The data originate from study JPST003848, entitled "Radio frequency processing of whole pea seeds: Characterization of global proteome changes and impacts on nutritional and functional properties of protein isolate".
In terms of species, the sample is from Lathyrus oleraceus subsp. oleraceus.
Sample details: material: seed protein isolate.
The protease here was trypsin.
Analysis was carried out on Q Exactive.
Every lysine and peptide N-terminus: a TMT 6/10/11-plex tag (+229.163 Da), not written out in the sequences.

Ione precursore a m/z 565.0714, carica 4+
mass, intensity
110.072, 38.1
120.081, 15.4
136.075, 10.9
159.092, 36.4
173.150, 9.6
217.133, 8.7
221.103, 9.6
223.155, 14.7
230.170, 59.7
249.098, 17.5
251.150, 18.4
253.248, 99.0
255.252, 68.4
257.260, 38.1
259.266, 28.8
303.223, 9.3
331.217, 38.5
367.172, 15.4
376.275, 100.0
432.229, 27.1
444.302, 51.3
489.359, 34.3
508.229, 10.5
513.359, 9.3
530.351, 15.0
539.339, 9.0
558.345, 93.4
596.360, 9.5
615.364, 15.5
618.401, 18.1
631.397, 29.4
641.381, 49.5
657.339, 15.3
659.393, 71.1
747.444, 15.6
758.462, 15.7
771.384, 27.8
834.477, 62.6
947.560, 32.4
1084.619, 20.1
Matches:
* TLNTVWTQHLSEEIK (confidence 99%)
Formula: C96[13C]8H167N23[15N]2O30 | Precursor mass error: +2.0 ppm | Matched intensity: 66% | Bonds covered: 12 of 14 | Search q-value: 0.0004 | From protein: 60S ribosomal protein L3 (KIW84_065169, A0A9D4WFY5) | Position in protein: 101-115 | Organism: Pisum sativum | Neutral mass: 2256.256 Da | Order not fixed by the main ion series: W6-Q8
Assigned peaks:
110.072	immonium H
159.092	immonium W
223.155	internal-HL-CO
230.170	tag ion
251.150	internal-HL
303.223	a1
331.217	b1
367.172	internal-TQH
376.275	y1
444.302	b2
489.359	y2
530.351	a3
558.345	b3
618.401	y3
631.397	a4
641.381	b4-H2O
659.393	b4
747.444	y4
758.462	b5
834.477	y5
947.560	y6
1084.619	y7